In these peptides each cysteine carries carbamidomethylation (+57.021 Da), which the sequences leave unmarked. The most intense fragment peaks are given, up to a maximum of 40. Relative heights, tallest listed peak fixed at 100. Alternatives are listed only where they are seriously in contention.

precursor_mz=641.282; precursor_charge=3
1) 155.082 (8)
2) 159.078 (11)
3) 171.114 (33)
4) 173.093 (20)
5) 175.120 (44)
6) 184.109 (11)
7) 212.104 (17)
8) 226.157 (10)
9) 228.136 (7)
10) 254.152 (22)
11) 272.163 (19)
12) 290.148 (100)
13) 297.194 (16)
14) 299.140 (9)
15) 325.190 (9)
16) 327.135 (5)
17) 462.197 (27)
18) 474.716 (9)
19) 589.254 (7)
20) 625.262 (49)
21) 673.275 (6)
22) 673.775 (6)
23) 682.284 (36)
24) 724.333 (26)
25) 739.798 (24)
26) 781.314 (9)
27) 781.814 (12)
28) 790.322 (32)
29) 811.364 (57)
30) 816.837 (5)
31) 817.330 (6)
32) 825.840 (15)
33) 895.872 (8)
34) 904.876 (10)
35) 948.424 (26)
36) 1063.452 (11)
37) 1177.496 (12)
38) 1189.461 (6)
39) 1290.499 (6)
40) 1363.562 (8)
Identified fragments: int(TA-H2O) at 155.082; int(GT) at 159.078; b2 at 171.114; int(TA) at 173.093; y1 at 175.120; b3-H2O at 254.152; b3 at 272.163; y2 at 290.148; b4-H2O at 325.190; y4 at 462.197; y8 2+ at 474.716; y10 2+ at 589.254; y5 at 625.262; y12-H2O 2+ at 673.275; y12-NH3 2+ at 673.775; y12 2+ at 682.284; y6 at 724.333; y13 2+ at 739.798; y14-H2O 2+ at 781.314; y14-NH3 2+ at 781.814; y14 2+ at 790.322; y7 at 811.364; y15-NH3 2+ at 817.330; y15 2+ at 825.840; y17-H2O 2+ at 895.872; y17 2+ at 904.876; y8 at 948.424; y9 at 1063.452; y10 at 1177.496; y12 at 1363.562
Call: LGTATDGENDHSVYGDDR (99%)
PTMs: none | Elemental formula: C77H116N24O34 | Monoisotopic mass: 1920.8086 Da | Backbone bonds with an ion: 15 of 17 | Precursor neutral mass: 1920.824 Da | Residues the ladder does not order: G7-E8, G15-D16

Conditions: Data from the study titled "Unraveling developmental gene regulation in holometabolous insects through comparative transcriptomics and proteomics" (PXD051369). The sample material stems from Bombyx mori. Proteins were proteolysed with trypsin. Fragmentation by HCD; spectra measured on Orbitrap Exploris 480.